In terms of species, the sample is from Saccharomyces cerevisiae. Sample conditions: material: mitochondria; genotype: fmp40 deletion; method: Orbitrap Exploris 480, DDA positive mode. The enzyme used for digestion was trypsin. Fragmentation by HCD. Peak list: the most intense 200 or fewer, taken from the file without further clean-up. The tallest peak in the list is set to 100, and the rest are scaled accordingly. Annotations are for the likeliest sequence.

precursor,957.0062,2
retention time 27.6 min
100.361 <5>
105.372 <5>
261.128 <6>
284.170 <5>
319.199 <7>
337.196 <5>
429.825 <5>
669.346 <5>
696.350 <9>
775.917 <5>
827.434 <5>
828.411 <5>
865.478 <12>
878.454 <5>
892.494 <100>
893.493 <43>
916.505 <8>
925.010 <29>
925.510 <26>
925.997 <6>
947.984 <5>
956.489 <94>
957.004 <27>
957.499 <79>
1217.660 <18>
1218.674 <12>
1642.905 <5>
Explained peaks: 319.199 [y(3) +ATK], 1217.660 [y(12)], 261.128 [b(2) +IM[Oxidation]], 696.350 [b(6)], 669.346 [y(13)-NH3^2+], 947.984 [p-H2O^2+], 957.004 [p^2+]
Proposed peptide: IM[Oxidation]LANHPDKGGSPFLATK
Probability correct: 0.60
Precursor neutral mass: 1911.998 Da